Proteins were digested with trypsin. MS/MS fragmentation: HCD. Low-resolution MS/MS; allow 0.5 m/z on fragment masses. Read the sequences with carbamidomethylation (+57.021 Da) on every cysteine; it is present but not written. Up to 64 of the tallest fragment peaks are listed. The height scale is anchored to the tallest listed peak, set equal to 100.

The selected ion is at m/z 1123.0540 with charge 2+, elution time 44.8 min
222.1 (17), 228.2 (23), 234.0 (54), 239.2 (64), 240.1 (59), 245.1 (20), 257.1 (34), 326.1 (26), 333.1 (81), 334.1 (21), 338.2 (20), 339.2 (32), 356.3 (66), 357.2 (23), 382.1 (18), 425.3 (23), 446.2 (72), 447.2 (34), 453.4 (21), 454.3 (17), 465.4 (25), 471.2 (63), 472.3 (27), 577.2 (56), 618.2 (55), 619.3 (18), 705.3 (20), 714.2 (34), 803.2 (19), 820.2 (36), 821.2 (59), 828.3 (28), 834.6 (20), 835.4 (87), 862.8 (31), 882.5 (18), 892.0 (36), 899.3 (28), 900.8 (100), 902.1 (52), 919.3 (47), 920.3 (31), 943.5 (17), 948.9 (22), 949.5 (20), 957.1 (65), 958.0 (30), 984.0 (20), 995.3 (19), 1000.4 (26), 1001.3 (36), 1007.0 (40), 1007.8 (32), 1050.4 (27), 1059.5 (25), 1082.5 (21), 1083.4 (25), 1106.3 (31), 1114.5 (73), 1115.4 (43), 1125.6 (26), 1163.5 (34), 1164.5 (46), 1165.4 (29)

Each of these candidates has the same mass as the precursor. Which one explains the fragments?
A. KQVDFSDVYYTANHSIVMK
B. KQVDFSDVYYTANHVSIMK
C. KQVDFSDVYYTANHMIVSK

C = KQVDFSDVYYTANHMIVSK.

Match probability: 99%
Annotation:
234.0: y2
257.1: b2
333.1: y3
338.2: b3-18
356.3: b3
357.2: b3 M+1
446.2: y4
471.2: b4
472.3: b4 M+1
577.2: y5
618.2: b5
619.3: b5 M+1
705.3: b6
714.2: y6
803.2: b7-17
820.2: b7
828.3: y7
899.3: y8
919.3: b8
920.3: b8 M+1
1000.4: y9
1082.5: b9
1163.5: y10